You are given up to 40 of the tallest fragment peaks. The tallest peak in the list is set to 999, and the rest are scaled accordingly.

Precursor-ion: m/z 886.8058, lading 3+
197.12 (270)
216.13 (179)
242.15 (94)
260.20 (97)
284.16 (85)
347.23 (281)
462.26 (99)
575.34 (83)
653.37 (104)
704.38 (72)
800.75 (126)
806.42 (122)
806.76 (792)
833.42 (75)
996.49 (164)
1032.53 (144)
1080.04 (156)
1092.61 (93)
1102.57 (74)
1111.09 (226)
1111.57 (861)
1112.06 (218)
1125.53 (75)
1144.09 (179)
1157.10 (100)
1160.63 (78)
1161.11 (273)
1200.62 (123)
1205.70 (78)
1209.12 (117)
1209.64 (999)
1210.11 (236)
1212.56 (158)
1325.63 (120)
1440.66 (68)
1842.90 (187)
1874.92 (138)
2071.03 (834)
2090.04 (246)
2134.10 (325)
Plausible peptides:
#1 AGLPVSAAARPVKDLSEYEELDSKL (0.99)
Modified residues: none | Precursor mass error: +1.6 ppm | Matched intensity: 28% | Backbone bonds with an ion: 14 of 24 | Protein match: Uncharacterized protein (SMACR_12071, A0A8S8ZY69) | Residues: 1254-1278 | Protein's organism: Sordaria macrospora | Neutral mass: 2657.396 Da | Order not fixed by the main ion series: A1-L3, P4-V5, A7-K13, K24-L25
Labelled peaks:
b3: 242.15
y2: 260.20
internal PVS: 284.16
y3: 347.23
y4: 462.26
y5: 575.34
y6: 704.38
y22^3: 806.42
y7: 833.42
y8: 996.49
y20-NH3^2: 1102.57
y20^2: 1111.09
y9: 1125.53
y22-NH3^2: 1200.62
y22^2: 1209.12
y10: 1212.56
y11: 1325.63
y12: 1440.66
y19: 2134.10

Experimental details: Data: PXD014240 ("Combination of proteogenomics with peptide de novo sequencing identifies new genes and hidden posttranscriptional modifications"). Organism(s): Sordaria macrospora. Experimental condition: strain: R19027 (wild type); genotype: wild type; genome: PRJNA391581; material: mycelium; time: 7 days; medium: BMM liquid medium; method: trypsin digestion, pH 8. For digestion, trypsin was used.